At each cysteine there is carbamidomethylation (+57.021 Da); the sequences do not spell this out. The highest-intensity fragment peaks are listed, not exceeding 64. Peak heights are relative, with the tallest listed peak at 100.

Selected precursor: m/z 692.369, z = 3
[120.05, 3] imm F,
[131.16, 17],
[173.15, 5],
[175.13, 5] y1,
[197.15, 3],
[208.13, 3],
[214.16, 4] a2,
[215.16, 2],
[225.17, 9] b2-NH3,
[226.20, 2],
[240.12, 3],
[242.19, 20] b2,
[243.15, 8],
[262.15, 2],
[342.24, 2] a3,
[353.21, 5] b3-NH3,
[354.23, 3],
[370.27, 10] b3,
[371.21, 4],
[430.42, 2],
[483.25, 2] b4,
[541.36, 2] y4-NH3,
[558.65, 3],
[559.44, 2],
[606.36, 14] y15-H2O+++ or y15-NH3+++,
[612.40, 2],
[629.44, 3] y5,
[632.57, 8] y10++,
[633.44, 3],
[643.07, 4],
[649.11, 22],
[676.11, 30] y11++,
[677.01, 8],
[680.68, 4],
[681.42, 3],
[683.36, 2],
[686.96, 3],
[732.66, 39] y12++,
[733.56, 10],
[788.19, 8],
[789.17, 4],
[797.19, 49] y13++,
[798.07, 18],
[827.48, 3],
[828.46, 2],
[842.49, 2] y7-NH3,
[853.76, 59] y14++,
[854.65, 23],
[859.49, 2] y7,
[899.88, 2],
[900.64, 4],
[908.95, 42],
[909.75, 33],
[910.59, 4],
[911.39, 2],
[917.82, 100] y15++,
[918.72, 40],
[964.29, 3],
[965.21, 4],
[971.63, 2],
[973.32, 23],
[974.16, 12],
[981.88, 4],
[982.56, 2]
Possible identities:
1) LQQLELSFQETEANLRR [confident, 99%]
Elemental formula: C89H147N27O30 | Calculated monoisotopic mass: 2074.0807 Da | Explained intensity: 51% | Cleavages seen: 9 of 16 | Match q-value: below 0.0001 | Precursor neutral mass: 2074.085 Da

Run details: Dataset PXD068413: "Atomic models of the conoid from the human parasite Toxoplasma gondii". The analysed material came from Toxoplasma gondii. The proteins were cleaved with trypsin. Measurements were performed with Orbitrap Eclipse as the instrument. Fragment m/z values are accurate only to about 0.5.